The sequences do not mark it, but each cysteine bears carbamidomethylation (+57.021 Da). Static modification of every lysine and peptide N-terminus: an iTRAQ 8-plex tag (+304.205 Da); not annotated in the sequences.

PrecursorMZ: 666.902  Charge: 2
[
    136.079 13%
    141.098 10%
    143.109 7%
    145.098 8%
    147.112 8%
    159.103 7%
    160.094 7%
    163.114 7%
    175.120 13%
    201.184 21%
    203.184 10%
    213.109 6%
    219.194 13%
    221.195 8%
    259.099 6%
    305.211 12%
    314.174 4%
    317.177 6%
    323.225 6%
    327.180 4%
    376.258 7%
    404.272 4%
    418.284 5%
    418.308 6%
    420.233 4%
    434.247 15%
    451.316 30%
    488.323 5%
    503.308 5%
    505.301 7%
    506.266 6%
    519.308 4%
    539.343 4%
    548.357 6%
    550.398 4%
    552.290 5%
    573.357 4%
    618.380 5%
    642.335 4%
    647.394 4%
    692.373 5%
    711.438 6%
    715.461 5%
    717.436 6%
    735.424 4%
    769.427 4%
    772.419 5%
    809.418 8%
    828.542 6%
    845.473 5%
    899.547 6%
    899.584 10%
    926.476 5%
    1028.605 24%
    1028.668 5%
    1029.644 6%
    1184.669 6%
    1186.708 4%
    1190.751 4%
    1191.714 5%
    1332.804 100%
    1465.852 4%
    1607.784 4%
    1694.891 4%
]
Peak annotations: 175.120: y1 | 434.247: b1 | 488.323: y4 | 505.301: b2 | 618.380: b3 | 715.461: y6 | 717.436: b4 | 828.542: y7 | 899.584: y8
Call: EALVQVLTR
ID confidence: fairly high
Explained intensity: 13%; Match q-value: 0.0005

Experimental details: Taxonomy: Arachis hypogaea. Recorded for this sample: run type: fraction series; material: shell; extract: high-pH reversed-phase peptide fraction; itraq channels: mixed treatment conditions. Proteolysis: trypsin. Spectrometer: TripleTOF 5600.